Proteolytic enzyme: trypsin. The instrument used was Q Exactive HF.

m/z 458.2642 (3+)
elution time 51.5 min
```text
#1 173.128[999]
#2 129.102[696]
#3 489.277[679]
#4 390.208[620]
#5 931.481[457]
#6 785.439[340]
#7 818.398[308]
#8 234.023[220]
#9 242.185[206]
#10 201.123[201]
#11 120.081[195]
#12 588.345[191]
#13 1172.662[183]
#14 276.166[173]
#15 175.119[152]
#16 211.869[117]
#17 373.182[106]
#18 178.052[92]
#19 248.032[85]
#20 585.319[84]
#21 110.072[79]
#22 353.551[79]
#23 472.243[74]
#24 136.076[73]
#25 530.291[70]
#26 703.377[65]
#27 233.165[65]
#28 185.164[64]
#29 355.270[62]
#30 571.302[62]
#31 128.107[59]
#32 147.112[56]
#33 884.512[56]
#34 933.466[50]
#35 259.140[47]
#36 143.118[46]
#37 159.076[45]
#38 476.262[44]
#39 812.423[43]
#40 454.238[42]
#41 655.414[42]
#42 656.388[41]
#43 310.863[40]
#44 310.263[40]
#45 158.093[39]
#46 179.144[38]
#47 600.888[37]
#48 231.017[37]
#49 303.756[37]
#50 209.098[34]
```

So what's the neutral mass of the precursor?
Using (m/z − 1.00728) × 3, the mass is 1371.771 Da.

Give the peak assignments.
158.093 is y1-17, 173.128 is a2, 175.119 is y1, 201.123 is b2, 242.185 is LK internal, 259.140 is y2-17, 276.166 is y2, 355.270 is ILK internal, 373.182 is y3-17, 390.208 is y3, 489.277 is y4, 530.291 is y9^2+, 588.345 is y5, 703.377 is y6, 785.439 is b7, 818.398 is y7, 884.512 is b8, 931.481 is y8, 1172.662 is y10

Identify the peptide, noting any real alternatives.
SILKIDDVVNTR
Estimated probability: 99%

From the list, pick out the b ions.
b2, b7 and b8.

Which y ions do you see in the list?
y1, y2, y3, y4, y5, y6, y7, y8, y9 and y10.

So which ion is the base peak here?
mz=173.128; ion=a2; description=the first 2 residues (SI), charge 1+, minus CO

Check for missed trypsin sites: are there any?
1; cleavage was missed after K4.